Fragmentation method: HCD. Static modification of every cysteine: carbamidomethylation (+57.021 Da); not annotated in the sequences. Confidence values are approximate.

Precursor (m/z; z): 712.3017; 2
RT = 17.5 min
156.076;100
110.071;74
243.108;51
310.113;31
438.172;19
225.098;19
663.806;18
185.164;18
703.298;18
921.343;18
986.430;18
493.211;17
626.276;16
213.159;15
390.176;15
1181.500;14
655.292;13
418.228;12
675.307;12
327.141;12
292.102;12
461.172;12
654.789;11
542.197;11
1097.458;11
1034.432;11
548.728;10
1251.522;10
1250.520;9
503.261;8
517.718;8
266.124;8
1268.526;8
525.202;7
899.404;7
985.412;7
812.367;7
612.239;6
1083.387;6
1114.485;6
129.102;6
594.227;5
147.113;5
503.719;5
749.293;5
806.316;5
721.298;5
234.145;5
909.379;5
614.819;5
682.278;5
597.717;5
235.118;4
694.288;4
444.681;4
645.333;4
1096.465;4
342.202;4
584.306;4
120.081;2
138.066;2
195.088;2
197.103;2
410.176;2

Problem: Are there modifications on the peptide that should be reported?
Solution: Nope.

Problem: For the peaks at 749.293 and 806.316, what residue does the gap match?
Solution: A residue mass of 57.021, that of glycine (G), matches the observed gap of 57.023.

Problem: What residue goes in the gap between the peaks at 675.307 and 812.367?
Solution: The gap is 137.060, which matches histidine (H), residue mass 137.059.

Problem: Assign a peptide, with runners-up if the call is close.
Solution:
1. DGHQSSHGDIFSH (very high, 99%)

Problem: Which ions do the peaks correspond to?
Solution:
- 110.071: immonium H
- 120.081: immonium F
- 138.066: y1-18
- 156.076: y1
- 195.088: internal-GH
- 225.098: y2-18
- 243.108: y2
- 266.124: internal-HQ
- 292.102: b3-18
- 310.113: b3
- 390.176: y3
- 410.176: a4
- 438.172: b4
- 461.172: b9^2
- 503.261: y4
- 517.718: b10^2
- 525.202: b5
- 594.227: b6-18
- 612.239: b6
- 626.276: y11^2
- 654.789: y12^2
- 655.292: y12^2+i
- 675.307: y6
- 703.298: prec-18^2
- 721.298: a7
- 749.293: b7
- 806.316: b8
- 812.367: y7
- 899.404: y8
- 921.343: b9
- 986.430: y9
- 1034.432: b10
- 1097.458: y10-17
- 1114.485: y10
- 1181.500: b11
- 1250.520: b12-18
- 1251.522: b12-18+i
- 1268.526: b12

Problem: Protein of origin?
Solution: DnaJ homolog subfamily B member 11 (DNAJB11, Q9UBS4), residues 96 to 108.